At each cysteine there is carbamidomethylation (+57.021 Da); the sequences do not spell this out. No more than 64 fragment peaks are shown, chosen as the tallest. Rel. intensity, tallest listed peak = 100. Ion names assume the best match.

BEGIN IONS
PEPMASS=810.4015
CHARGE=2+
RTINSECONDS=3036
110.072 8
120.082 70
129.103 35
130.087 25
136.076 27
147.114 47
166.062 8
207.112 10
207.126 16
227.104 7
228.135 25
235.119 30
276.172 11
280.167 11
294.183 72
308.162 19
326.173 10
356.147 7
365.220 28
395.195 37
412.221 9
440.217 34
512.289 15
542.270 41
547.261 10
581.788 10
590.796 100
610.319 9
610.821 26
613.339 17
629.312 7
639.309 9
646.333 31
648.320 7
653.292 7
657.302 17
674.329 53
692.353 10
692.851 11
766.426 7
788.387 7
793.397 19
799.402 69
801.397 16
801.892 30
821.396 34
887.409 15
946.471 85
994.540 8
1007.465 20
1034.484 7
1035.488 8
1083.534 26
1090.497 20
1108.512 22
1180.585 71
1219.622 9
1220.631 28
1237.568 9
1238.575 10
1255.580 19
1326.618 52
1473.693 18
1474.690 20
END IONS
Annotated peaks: 147.114 = y1; 294.183 = y2; 365.220 = y3; 512.289 = y4; 613.339 = y5; 799.402 = y7; 946.471 = y8; 1083.534 = y9; 542.270 = y9^2+; 1180.585 = y10; 590.796 = y10^2+; 326.173 = b3; 440.217 = b4; 674.329 = b6; 821.396 = b7; 1007.465 = b9; 1108.512 = b10; 1255.580 = b11; 1326.618 = b12; 1473.693 = b13; 129.103 = y1-18; 130.087 = y1-17; 276.172 = y2-18; 581.788 = y10-18^2+; 639.309 = y11-17^2+; 308.162 = b3-18; 657.302 = b6-17; 1090.497 = b10-18; 1237.568 = b11-18; 412.221 = a4; 646.333 = a6; 801.397 = p-18^2+; 801.892 = p-17^2+; 207.126 = internal PH-28; 228.135 = internal LN; 235.119 = internal PH; 110.072 = immonium H; 120.082 = immonium F; 1238.575 = b11-18 M+1; 1474.690 = b13 M+1
Interpretation: [Gln->pyro-Glu]-QTLNPHFGETFAFK [confident]
Formula: C77H106N18O21; Mass error: +6.5 ppm; Protein: Synaptotagmin-5 (SYT5, O00445); Taxon: Homo sapiens

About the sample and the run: The sample analysed here came from Homo sapiens. Proteolysis: trypsin. Which fragmentation method? HCD.